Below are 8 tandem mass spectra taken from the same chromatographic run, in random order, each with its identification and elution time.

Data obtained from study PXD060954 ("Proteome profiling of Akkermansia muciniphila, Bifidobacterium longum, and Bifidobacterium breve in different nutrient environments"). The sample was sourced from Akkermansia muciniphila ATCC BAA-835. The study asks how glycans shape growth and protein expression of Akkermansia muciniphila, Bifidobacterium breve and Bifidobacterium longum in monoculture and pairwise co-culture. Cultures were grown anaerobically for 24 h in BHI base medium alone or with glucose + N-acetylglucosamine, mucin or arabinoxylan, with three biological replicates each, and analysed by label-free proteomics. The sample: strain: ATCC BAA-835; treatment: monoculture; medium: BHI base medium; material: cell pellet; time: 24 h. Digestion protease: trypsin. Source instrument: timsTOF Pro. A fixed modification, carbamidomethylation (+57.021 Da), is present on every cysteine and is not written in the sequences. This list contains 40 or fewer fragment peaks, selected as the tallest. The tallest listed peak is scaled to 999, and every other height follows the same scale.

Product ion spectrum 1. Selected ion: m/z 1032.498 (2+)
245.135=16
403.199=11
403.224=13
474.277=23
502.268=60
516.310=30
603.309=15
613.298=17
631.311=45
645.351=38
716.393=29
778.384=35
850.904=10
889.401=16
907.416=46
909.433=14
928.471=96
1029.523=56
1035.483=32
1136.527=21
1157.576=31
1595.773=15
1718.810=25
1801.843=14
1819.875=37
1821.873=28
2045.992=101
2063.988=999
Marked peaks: b2 245.135, b4 403.199, y3 403.224, a5 474.277, b5 502.268, y4 516.310, b6-H2O 613.298, b6 631.311, y5 645.351, y6 716.393, b7 778.384, y15-H2O 2+ 850.904, b8-H2O 889.401, b8 907.416, y8 928.471, y9 1029.523, b9 1035.483, b10 1136.527, y10 1157.576, y15 1718.810, y16-H2O 1801.843, y16 1819.875, p 2063.988
Best match: LMTGVEFEQTPDAELLDR
Confidence in the match: 99%
Elution time: 20.5 minutes

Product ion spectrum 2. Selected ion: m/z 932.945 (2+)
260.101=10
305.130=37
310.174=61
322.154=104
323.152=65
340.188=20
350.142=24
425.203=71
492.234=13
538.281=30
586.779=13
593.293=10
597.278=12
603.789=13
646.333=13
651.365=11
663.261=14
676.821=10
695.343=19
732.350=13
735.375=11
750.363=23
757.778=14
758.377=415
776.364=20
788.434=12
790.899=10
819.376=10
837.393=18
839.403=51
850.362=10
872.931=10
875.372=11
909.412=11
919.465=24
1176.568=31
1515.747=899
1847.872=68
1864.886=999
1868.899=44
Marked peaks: y2 310.174, a2 322.154, internal PEL 340.188, y3 425.203, y4 538.281, y5 651.365, y12 2+ 758.377, y6 788.434, y7 919.465, y9 1176.568, y12 1515.747, p 1864.886
Best match: WYPELEQMHLIDYK
Confidence in the match: 99%
Elution time: 21.2 minutes

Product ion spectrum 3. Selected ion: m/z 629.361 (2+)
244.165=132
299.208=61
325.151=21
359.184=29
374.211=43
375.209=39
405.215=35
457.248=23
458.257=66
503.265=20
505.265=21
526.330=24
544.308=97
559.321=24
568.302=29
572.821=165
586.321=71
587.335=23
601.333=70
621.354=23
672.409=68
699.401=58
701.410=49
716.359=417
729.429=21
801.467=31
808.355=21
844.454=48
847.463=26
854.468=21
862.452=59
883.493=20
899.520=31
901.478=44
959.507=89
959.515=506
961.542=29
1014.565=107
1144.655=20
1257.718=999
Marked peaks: y2 244.165, b3 299.208, internal YIQ 405.215, y4 458.257, y9 2+ 544.308, b5 559.321, y5-H2O 568.302, y10 2+ 572.821, y5 586.321, internal PYIQV 601.333, b6 672.409, y6 699.401, internal PYIQVD 716.359, y7-H2O 844.454, y7 862.452, b8 899.520, y8 959.515, b9 1014.565, y10 1144.655, p 1257.718
Best match: IGKPYIQVDPK
Confidence in the match: 99%
Elution time: 12.5 minutes

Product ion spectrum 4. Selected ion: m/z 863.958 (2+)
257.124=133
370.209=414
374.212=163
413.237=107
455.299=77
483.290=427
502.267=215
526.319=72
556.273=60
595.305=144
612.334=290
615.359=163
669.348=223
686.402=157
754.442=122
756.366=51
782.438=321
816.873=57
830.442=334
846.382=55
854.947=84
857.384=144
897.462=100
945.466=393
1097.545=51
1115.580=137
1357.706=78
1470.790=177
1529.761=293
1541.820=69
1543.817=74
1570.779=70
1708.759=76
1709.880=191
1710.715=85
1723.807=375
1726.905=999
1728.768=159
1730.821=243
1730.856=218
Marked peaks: b3 257.124, b4 370.209, y3 374.212, internal LLEG 413.237, a5 455.299, b5 483.290, y4 502.267, b6-NH3 595.305, b6 612.334, y5 615.359, b7 669.348, y6 686.402, a8 754.442, b8 782.438, y8 830.442, p-H2O 2+ 854.947, b9 897.462, y9 945.466, y11 1115.580, y13 1357.706, y14 1470.790, y15 1541.820, p 1726.905
Best match: NAALLEGIDGSALQQAR
Confidence in the match: 99%
Elution time: 19.0 minutes

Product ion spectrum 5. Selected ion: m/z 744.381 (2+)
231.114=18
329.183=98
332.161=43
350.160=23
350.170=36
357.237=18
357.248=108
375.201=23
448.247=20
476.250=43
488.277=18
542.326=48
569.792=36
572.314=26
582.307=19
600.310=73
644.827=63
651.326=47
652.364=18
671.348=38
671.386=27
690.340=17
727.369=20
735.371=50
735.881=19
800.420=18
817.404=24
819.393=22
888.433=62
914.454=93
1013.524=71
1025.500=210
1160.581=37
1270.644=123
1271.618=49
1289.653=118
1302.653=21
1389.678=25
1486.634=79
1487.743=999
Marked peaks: b3-H2O 332.161, b3 350.170, y4 488.277, y10 2+ 569.792, a5 572.314, b5-H2O 582.307, b5 600.310, y11 2+ 651.326, b6 671.348, p-H2O 2+ 735.371, y7 817.404, y8 888.433, y9 1025.500, p 1487.743
Best match: VSYIHADVDAIER
Confidence in the match: 90%
Elution time: 14.4 minutes

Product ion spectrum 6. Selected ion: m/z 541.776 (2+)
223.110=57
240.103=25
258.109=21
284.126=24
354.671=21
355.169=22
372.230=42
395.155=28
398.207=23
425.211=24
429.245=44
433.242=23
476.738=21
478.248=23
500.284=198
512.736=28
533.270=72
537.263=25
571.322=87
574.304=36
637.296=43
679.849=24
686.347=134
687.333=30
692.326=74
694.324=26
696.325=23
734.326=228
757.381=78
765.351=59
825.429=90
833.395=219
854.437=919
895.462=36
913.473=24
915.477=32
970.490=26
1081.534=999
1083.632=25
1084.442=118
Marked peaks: internal ADA 258.109, internal PAD 284.126, y5 500.284, p-NH3 2+ 533.270, y6 571.322, y7 686.347, y8 757.381, y9 854.437
Best match: VEPADAPGQAK
Confidence in the match: 99%
Elution time: 7.3 minutes

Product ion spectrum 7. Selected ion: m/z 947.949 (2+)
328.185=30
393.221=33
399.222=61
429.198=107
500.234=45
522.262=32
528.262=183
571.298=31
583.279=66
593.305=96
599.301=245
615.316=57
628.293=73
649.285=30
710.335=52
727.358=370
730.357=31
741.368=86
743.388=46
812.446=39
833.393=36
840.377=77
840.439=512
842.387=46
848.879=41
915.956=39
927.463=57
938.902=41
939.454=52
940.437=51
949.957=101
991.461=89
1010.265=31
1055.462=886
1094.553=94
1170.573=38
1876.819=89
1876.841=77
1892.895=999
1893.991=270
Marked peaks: b3 328.185, y3 393.221, b4 399.222, internal VEAE 429.198, y4 522.262, b5 528.262, y5 593.305, b6 599.301, b7-NH3 710.335, b7 727.358, a8 812.446, y15-NH3 2+ 840.377, b8 840.439, y15 2+ 848.879, p-CH4SO 2+ 915.956, y9-CH4SO 991.461, y9 1055.462
Best match: VVEAEAQIPM(ox)AM(ox)AEAFR
Confidence in the match: 99%
Elution time: 16.2 minutes

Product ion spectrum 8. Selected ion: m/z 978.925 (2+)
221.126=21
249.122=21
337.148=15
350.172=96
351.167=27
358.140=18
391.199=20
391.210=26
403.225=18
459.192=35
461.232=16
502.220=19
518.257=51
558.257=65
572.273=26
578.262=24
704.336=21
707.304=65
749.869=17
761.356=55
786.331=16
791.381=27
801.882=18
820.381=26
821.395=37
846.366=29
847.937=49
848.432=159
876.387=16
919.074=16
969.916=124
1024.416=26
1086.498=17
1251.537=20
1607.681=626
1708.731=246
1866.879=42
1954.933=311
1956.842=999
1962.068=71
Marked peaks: a2 221.126, b2 249.122, b3 350.172, internal PME 358.140, internal TPME 459.192, y4 461.232, y5 518.257, b5 578.262, y6 704.336, b6 707.304, y7 761.356, b7 820.381, y15-NH3 2+ 846.366, y8 876.387, p-H2O 2+ 969.916, y14 1607.681, y15 1708.731, p 1956.842
Best match: TFTPMELNM(ox)DGWGANEK
Confidence in the match: 99%
Elution time: 19.0 minutes